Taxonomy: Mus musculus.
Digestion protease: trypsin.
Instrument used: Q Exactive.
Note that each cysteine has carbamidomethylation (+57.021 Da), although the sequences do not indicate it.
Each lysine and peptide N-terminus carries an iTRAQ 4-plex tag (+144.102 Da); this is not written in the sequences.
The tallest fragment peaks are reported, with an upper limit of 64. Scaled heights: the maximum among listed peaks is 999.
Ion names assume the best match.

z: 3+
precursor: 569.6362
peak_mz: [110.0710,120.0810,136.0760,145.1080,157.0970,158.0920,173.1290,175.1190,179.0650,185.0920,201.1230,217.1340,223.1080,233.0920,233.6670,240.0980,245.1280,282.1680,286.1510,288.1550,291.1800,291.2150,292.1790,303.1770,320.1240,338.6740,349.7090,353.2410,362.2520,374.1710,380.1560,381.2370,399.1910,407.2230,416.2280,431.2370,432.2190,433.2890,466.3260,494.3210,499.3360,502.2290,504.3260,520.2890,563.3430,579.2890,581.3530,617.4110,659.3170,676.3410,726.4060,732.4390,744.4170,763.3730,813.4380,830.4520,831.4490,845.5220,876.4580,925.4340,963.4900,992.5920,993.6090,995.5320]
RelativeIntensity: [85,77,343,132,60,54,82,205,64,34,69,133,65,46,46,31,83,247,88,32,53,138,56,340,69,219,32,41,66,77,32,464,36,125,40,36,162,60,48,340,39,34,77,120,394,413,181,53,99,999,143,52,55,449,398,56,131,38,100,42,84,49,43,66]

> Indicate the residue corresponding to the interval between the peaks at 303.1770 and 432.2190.
The difference is 129.0420, which corresponds to glutamate (E), residue mass 129.0426.

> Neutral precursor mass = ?
1705.887 Da. Working: subtract the proton mass 1.00728 from the m/z, then multiply by 3.

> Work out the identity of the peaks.
| m/z | ion |
|---|---|
| 175.1190 | y1 +R |
| 303.1770 | y2 +Q |
| 432.2190 | y3 +E |
| 579.2890 | y4 +F |
| 676.3410 | y5 +P |
| 338.6740 | y5(2+) |
| 763.3730 | y6 +S |
| 876.4580 | y7 +L |
| 963.4900 | y8 +S |
| 282.1680 | b1 +H |
| 381.2370 | b2 +V |
| 494.3210 | b3 +I |
| 581.3530 | b4 +S |
| 291.1800 | b4(2+) |
| 744.4170 | b5 +Y |
| 831.4490 | b6 +S |
| 416.2280 | b6(2+) |
| 158.0920 | y1-17 |
| 286.1510 | y2-17 |
| 659.3170 | y5-17 |
| 563.3430 | b4-18 |
| 726.4060 | b5-18 |
| 813.4380 | b6-18 |
| 407.2230 | b6-18(2+) |
| 353.2410 | a2 |
| 466.3260 | a3 |
| 157.0970 | internal SP-28 |
| 173.1290 | internal IS-28 |
| 185.0920 | internal SP |
| 201.1230 | internal IS |
| 217.1340 | internal PF-28 |
| 245.1280 | internal PF |
| 288.1550 | internal SLS |
| 374.1710 | internal PFE |
| 502.2290 | internal PFEQ |
| 110.0710 | immonium H |
| 120.0810 | immonium F |
| 136.0760 | immonium Y |
| 145.1080 | tag ion |

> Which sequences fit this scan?
1. HVISYSLSPFEQR (very high, 99%)

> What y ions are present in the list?
y1, y2, y3, y4, y5, y6, y7 and y8.

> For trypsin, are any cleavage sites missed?
The peptide contains none.

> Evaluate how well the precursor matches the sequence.
Calculated m/z 569.6376 implies an error of -2.4 ppm.